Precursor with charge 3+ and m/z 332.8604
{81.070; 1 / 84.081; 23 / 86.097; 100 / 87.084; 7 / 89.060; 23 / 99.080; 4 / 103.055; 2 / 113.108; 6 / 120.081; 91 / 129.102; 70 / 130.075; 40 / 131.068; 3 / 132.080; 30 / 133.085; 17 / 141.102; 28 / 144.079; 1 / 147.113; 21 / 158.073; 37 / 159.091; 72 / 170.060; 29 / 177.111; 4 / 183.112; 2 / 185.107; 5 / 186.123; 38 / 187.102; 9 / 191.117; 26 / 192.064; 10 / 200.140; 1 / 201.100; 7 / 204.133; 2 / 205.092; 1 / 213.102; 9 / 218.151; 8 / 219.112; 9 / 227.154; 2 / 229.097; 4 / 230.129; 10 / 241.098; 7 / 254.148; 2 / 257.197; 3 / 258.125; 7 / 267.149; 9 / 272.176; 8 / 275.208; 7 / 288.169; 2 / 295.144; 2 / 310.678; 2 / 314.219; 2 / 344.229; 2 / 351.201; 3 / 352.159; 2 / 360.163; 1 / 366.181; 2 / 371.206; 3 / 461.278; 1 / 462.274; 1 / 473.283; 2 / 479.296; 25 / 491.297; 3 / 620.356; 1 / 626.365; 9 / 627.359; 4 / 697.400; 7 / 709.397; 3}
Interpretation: IWAFFGKK
How sure: very high
Modified residues: none
Matched intensity: 51%
Measured neutral mass: 995.559 Da
Order not shown by the fragments: I1-W2, F5-G6
Marked peaks:
{81.070; 1 (none) / 84.081; 23 (imm K-NH3) / 86.097; 100 (imm L/I) / 87.084; 7 (none) / 89.060; 23 (none) / 99.080; 4 (none) / 103.055; 2 (none) / 113.108; 6 (none) / 120.081; 91 (imm F) / 129.102; 70 (y1-H2O) / 130.075; 40 (none) / 131.068; 3 (none) / 132.080; 30 (none) / 133.085; 17 (none) / 141.102; 28 (none) / 144.079; 1 (none) / 147.113; 21 (y1) / 158.073; 37 (none) / 159.091; 72 (imm W) / 170.060; 29 (none) / 177.111; 4 (none) / 183.112; 2 (none) / 185.107; 5 (none) / 186.123; 38 (none) / 187.102; 9 (none) / 191.117; 26 (none) / 192.064; 10 (none) / 200.140; 1 (none) / 201.100; 7 (none) / 204.133; 2 (none) / 205.092; 1 (none) / 213.102; 9 (none) / 218.151; 8 (none) / 219.112; 9 (none) / 227.154; 2 (none) / 229.097; 4 (none) / 230.129; 10 (none) / 241.098; 7 (none) / 254.148; 2 (none) / 257.197; 3 (y2-H2O) / 258.125; 7 (none) / 267.149; 9 (none) / 272.176; 8 (a2) / 275.208; 7 (y2) / 288.169; 2 (none) / 295.144; 2 (none) / 310.678; 2 (none) / 314.219; 2 (y3-H2O) / 344.229; 2 (none) / 351.201; 3 (none) / 352.159; 2 (none) / 360.163; 1 (none) / 366.181; 2 (int AFF) / 371.206; 3 (b3) / 461.278; 1 (none) / 462.274; 1 (y4-NH3) / 473.283; 2 (none) / 479.296; 25 (y4) / 491.297; 3 (none) / 620.356; 1 (none) / 626.365; 9 (y5) / 627.359; 4 (none) / 697.400; 7 (y6) / 709.397; 3 (none)}

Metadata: The sample is from Mus musculus. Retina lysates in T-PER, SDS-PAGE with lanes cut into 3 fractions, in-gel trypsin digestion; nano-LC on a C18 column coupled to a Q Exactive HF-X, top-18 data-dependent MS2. Recorded for this sample: strain: C57BL/6J; material: retina; extract: global proteome (no glycan enrichment). Digested with trypsin.